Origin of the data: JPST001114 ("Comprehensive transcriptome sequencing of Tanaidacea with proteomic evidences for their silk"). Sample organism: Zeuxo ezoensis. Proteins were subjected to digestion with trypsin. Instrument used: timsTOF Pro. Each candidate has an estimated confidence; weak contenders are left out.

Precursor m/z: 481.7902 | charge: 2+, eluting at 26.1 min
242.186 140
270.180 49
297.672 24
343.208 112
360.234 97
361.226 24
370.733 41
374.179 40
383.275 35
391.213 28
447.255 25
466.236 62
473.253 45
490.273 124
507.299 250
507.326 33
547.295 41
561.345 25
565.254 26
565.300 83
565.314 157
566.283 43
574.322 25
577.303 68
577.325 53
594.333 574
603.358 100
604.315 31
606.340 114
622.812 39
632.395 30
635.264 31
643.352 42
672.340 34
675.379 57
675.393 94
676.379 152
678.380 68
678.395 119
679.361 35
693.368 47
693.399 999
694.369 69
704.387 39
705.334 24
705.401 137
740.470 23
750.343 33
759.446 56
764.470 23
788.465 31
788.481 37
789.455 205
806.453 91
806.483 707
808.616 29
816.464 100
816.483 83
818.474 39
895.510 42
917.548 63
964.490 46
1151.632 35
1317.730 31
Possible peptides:
1. (+57.02)-VLVSFRGK, 0.85
2. anything else, 0.15
PTMs: carbamidomethylation on the N-terminus
Molecular formula: C44H75N13O11
Precursor mass error: -5.2 ppm
Bonds covered: 7 of 7
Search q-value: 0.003
Source protein: Fibroin 2A (A0A8K1SRZ6)
Protein positions: 76-83
Peak annotations: 242.186 [a2] | 270.180 [b2] | 297.672 [y5^2+] | 343.208 [y3-NH3] | 360.234 [y3] | 447.255 [int(LVSF)] | 490.273 [y4-NH3] | 507.299 [y4] | 577.303 [y5-NH3] | 594.333 [y5] | 675.393 [y6-H2O] | 676.379 [y6-NH3] | 693.399 [y6] | 759.446 [b6] | 788.481 [y7-H2O] | 789.455 [y7-NH3] | 806.483 [y7] | 816.464 [b7]